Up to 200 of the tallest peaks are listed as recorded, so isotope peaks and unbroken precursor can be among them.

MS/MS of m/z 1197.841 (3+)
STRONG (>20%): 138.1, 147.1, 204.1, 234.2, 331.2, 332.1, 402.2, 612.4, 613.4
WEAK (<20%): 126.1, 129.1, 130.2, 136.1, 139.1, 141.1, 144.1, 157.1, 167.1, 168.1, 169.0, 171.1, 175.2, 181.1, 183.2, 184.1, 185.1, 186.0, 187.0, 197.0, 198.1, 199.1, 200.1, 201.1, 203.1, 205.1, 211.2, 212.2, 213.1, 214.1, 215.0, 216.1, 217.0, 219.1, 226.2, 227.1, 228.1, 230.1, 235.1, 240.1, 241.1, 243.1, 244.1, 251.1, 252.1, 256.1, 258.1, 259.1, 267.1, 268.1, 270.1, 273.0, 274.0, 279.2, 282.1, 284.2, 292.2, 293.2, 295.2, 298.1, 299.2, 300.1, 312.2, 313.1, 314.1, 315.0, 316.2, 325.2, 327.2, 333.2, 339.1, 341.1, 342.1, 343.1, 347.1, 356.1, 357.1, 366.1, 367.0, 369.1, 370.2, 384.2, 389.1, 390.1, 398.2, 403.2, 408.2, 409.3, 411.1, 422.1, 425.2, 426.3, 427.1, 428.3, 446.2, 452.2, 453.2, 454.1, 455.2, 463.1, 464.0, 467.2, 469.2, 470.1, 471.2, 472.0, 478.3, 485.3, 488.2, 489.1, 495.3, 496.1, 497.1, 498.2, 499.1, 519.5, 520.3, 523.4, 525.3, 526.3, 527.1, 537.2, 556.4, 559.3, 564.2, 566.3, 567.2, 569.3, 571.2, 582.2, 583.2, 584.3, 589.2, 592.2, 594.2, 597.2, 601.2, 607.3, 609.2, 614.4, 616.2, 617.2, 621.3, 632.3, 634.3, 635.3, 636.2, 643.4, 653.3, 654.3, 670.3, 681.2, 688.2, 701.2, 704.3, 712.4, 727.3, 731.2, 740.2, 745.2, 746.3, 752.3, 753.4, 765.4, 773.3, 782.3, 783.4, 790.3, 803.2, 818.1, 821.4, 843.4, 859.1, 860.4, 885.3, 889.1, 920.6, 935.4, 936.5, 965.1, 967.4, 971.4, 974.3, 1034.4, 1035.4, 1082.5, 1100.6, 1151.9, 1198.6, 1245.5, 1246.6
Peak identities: no assignments
Sequence: unassigned
Precursor neutral mass: 3590.501 Da

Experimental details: Source organism: Mus musculus. These spectra were measured on Orbitrap Fusion Lumos. Fragments were measured at unit resolution, so match them within 0.5 m/z.